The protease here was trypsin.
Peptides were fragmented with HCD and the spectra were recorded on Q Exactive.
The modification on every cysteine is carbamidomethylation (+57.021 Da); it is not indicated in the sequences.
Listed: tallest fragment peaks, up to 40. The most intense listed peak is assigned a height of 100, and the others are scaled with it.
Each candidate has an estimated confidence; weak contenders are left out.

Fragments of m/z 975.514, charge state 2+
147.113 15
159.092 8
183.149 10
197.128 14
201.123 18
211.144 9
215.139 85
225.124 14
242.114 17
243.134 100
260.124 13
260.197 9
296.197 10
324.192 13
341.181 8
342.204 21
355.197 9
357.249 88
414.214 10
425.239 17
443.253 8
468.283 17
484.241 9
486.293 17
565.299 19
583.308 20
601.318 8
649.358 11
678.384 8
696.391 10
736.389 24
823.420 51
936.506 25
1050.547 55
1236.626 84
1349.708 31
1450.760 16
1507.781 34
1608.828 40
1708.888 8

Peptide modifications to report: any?
No, none.

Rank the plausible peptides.
ELVTGTLWNLSSYEPLK
Match probability: 0.99

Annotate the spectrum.
y1+	147.113
imm(W)	159.092
internal PL-CO	183.149
internal VT	201.123
internal PL	211.144
a2+	215.139
b2-H2O+	225.124
internal TGT-H2O	242.114
b2+	243.134
internal TGT	260.124
y2+	260.197
b3-H2O+	324.192
b3+	342.204
y3+	357.249
internal LWN	414.214
b4-H2O+	425.239
b4+	443.253
y4-H2O+	468.283
y4+	486.293
b6-H2O+	583.308
b6+	601.318
y5+	649.358
b7-H2O+	696.391
y6+	736.389
y7+	823.420
y8+	936.506
y9+	1050.547
y10+	1236.626
y11+	1349.708
y12+	1450.760
y13+	1507.781
y14+	1608.828